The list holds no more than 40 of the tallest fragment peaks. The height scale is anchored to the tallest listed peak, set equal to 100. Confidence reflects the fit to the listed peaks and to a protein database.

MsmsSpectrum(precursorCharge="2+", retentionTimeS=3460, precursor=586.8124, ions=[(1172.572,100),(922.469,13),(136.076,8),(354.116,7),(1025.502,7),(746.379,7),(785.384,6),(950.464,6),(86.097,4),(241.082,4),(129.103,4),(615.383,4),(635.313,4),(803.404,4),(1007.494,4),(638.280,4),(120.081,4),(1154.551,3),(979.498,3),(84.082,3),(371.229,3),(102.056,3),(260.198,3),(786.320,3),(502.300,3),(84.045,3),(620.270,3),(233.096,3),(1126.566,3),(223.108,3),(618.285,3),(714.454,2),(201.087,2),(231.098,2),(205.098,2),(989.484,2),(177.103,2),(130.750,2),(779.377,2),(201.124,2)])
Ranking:
1. EEAEVINQKL | very likely, 90%
Formula: C50H85N13O19
Bond coverage: 4 of 9
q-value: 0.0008
Protein: Bcl-2-like protein 12 (BCL2L12, Q9HB09)
Location: 135-144
Organism: Homo sapiens
Neutral mass: 1171.610 Da
Peaks accounted for:
84.045: imm(E-H2O)
84.082: imm(K-NH3)
86.097: imm(L/I)
102.056: a1
231.098: a2
241.082: b2-H2O
260.198: y2
371.229: y3-NH3
502.300: y4
615.383: y5
714.454: y6
Probable second peptide in the scan: RETGSSKGFGF, charge 2, m/z 586.79; its peaks: y2 223.108, b6 618.285, b7 746.379, b8 803.404, b9 950.464, b10 1007.494

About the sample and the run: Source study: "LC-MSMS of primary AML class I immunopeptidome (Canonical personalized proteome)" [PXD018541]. This one is from Homo sapiens. Sample conditions: material: xenograft tumor from NSG mouse; clinical group: acute myeloid leukemia; extract: MHC class I peptides. Protease treatment was omitted before the peptides were measured. Instrument = Q Exactive HF.